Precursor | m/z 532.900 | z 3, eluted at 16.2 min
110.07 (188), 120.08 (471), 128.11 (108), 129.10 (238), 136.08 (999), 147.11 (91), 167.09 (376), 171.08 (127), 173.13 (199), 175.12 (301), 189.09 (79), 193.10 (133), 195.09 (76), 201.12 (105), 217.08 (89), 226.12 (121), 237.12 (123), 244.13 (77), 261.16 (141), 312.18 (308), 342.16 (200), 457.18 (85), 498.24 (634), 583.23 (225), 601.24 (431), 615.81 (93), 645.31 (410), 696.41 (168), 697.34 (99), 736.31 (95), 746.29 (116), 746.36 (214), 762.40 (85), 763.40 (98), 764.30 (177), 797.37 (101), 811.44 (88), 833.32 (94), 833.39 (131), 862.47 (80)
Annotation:
y1 +R: 175.12
y2 +H: 312.18
y4 +GE: 498.24
y5 +F: 645.31
y6 +T: 746.36
y7 +S: 833.39
b2 +H[Carbamidomethyl]F: 342.16
b3 +D: 457.18
b5 +GS: 601.24
b6 +Y: 764.30
b5-H2O: 583.23
b6-H2O: 746.29
b7-H2O: 833.32
a1: 167.09
a6: 736.31
internal ST-H2O: 171.08
internal ST: 189.09
immonium H: 110.07
immonium F: 120.08
immonium Y: 136.08
Putative peptide: H[Carbamidomethyl]FDGSYSTFGEHR
Match confidence: possible
Other possibilities: [Carbamidomethyl]-HFDGSYSTFGEHR [possible]
The doubt is over which residue is modified.
Taxon: Bos taurus; Neutral mass: 1595.678 Da

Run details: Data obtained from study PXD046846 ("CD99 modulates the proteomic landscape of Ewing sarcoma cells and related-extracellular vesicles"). The biological source of the sample is Homo sapiens. The sample: strain: TC-71; material: extracellular vesicles from cell culture medium; health: Ewing sarcoma; medium: IMDM with 10% vesicle-depleted fetal bovine serum; time: 24 h conditioning; extract: RIPA lysate, tryptic digest. Proteins were cut into peptides with trypsin. Instrument of acquisition: Q Exactive.